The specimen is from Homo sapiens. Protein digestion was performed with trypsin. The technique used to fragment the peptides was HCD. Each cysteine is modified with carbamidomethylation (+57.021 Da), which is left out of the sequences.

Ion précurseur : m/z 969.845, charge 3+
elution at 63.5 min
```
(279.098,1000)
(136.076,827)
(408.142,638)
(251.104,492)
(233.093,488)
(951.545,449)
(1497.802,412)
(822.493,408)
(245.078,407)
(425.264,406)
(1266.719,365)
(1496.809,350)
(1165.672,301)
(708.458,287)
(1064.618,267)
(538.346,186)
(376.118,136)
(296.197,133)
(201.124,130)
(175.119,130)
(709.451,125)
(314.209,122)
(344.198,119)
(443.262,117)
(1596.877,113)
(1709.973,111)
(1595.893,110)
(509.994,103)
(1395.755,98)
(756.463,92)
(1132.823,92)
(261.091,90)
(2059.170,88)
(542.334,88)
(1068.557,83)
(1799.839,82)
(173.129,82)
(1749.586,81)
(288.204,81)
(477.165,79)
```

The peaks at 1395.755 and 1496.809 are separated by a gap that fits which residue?
Taking the difference yields 101.054, in agreement with threonine (T), residue mass 101.048.

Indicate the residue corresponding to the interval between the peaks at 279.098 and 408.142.
They sit 129.044 apart, and that matches glutamate (E) (residue mass 129.043).

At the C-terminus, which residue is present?
Arginine [R].

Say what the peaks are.
175.119 y1, 288.204 y2, 425.264 y3, 538.346 y4, 708.458 y6, 822.493 y7, 951.545 y8, 1064.618 y9, 1165.672 y10, 1266.719 y11, 1395.755 y12, 1496.809 y13, 1595.893 y14, 279.098 b2, 408.142 b3, 261.091 b2-H2O, 251.104 a2, 173.129 int(SI-CO), 201.124 int(SI), 245.078 int(DE), 296.197 int(SIL-H2O), 314.209 int(SIL), 376.118 int(DEM), 136.076 Imm-Y, 1497.802 y13 M+1

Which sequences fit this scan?
YDEMSILFTVLVTETTLENGLIHLR (prob. 0.99)

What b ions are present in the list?
b2 and b3.

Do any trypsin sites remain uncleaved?
Count: 0.

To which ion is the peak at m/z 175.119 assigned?
The ion y1 gives the peak at m/z 175.119; it corresponds to the last residue (R), charge 1+.